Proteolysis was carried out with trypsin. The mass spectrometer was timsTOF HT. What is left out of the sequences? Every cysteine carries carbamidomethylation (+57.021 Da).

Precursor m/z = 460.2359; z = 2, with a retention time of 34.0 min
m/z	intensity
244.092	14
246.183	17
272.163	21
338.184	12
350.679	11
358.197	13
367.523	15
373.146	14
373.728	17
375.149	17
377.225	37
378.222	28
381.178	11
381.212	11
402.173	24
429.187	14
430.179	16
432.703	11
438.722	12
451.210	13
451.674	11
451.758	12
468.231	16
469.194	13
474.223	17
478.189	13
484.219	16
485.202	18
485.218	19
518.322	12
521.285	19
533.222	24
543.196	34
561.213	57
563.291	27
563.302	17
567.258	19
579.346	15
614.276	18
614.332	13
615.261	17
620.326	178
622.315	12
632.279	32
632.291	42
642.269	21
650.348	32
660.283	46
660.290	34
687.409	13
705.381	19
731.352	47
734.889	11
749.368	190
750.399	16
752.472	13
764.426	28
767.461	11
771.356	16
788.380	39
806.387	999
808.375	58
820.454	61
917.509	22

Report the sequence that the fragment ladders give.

Taking the precursor at m/z 460.2359 with its charge of 2+, we get a neutral mass of 918.457 Da.

y series, read from the C-terminus, beginning at water plus a proton (19.018):
y2 246.183: +227.165 = possibly K + V (order not shown)
y3 377.225: +131.042 = M
y4 563.302: +186.077 = W
y5 620.326: +57.024 = G
y6 749.368: +129.042 = a gap consistent with E
y7 806.387: +57.019 = G
Last y ion to whole peptide (MH+): 113.08 = L/I

The steps fix LG[gap 129.042]GWM[gap 227.165], where a mass stands for residues that they leave open. L = Leu or Ile.

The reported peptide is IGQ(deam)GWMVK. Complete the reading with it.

The gap of 129.042 is Q(deam), calculated 129.043.
The gap of 227.165 is VK, calculated 227.163.
Total: 918.463 Da calculated, 918.457 Da from the precursor.

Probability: 0.99
Matched peaks:
806.387 → y7
749.368 → y6
620.326 → y5
377.225 → y3
272.163 → a3
246.183 → y2
563.302 → y4
375.149 → GWM internal
244.092 → GQ(deam)G internal